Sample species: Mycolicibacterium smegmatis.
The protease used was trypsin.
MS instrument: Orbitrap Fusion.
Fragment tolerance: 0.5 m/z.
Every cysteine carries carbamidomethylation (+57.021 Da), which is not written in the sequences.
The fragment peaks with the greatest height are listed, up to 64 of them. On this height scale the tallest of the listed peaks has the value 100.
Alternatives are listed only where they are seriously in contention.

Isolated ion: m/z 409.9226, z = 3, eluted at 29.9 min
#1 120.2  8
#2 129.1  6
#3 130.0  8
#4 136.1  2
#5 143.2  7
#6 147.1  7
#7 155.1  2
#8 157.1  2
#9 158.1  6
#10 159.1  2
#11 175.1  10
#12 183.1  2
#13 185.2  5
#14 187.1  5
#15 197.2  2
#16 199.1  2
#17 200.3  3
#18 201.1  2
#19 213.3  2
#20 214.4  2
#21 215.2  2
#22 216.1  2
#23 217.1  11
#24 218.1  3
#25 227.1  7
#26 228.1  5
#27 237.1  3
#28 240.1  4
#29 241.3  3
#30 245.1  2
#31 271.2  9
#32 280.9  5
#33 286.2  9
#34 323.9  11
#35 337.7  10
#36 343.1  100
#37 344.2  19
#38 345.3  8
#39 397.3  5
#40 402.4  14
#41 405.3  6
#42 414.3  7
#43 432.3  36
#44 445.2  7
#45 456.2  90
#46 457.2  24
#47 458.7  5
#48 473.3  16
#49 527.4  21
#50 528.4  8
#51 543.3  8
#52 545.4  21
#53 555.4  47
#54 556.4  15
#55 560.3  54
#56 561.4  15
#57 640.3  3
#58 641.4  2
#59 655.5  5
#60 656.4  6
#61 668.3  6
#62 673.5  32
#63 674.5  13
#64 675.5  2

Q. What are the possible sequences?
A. RADIVLSGLRK
ID confidence: 99%

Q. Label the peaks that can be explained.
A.
* 147.1 = y(1)
* 473.3 = y(4)
* 560.3 = y(5)
* 673.5 = y(6)
* 337.7 = y(6)++
* 343.1 = b(3)
* 456.2 = b(4)
* 555.4 = b(5)
* 668.3 = b(6)
* 130.0 = y(1)-NH3
* 286.2 = y(2)-NH3
* 457.2 = b(4) iso1
* 556.4 = b(5) iso1
* 561.4 = y(5) iso1
* 674.5 = y(6) iso1

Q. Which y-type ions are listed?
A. y1, y4, y5 and y6.

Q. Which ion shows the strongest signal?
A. The ion b(3) gives the peak at m/z 343.1; it corresponds to the first 3 residues (RAD), charge 1+.